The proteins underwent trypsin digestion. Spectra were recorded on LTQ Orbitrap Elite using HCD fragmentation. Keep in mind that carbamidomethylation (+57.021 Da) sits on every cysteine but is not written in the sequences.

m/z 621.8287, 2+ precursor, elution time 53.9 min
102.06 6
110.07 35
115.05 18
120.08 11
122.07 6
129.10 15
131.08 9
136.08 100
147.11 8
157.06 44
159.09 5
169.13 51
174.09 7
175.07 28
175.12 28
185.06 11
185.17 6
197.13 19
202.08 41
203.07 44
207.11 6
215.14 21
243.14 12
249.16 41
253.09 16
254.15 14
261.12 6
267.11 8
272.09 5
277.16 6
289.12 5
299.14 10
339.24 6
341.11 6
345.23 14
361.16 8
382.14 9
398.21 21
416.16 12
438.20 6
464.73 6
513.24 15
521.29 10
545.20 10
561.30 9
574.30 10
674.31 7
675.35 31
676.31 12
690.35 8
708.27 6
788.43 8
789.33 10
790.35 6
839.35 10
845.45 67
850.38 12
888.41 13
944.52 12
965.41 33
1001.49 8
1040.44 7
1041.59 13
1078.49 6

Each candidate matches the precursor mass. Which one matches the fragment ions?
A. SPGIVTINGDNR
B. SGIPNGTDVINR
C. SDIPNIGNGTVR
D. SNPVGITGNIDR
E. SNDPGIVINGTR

Answer: D (SNPVGITGNIDR).

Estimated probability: 99%
Peak labels:
174.09,a2
175.12,y1
185.06,b2-NH3
202.08,b2
254.15,int(PVG)
299.14,b3
398.21,b4
438.20,b5-NH3
521.29,y10^2
574.30,y5
675.35,y6
788.43,y7
845.45,y8
944.52,y9